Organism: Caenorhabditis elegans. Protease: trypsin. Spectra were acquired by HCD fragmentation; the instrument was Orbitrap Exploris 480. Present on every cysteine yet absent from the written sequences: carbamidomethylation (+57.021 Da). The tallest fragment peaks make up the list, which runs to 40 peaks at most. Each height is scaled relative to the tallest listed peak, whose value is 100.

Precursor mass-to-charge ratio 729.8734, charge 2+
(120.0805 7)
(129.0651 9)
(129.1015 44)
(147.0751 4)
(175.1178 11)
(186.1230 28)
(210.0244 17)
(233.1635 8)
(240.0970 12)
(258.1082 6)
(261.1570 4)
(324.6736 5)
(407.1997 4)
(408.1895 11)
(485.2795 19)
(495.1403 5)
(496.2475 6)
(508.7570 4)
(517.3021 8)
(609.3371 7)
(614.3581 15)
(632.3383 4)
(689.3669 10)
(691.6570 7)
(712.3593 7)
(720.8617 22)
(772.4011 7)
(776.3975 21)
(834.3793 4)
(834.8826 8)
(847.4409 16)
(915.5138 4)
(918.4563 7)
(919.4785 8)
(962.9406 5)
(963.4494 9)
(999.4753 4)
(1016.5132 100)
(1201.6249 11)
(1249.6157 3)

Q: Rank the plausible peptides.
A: EQGKPFYLYTGR [almost certain, 99%]

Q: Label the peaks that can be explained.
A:
- 120.0805: imm(F)
- 175.1178: y1
- 186.1230: int(GK)
- 240.0970: b2-H2O
- 258.1082: b2
- 408.1895: int(PFY)
- 496.2475: y4
- 508.7570: y8 2+
- 609.3371: y5
- 720.8617: precursor-H2O 2+
- 772.4011: y6
- 919.4785: y7
- 999.4753: y8-NH3
- 1016.5132: y8
- 1201.6249: y10

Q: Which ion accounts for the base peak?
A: m/z 1016.5132 is labelled y8, which refers to the last 8 residues (PFYLYTGR), charge 1+.

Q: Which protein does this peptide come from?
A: Tryptophan--tRNA ligase, cytoplasmic (wars-1, G5EDY2), residues 100 to 111.

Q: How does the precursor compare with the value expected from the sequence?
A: Theory gives m/z 729.8724; the error is then +1.3 ppm.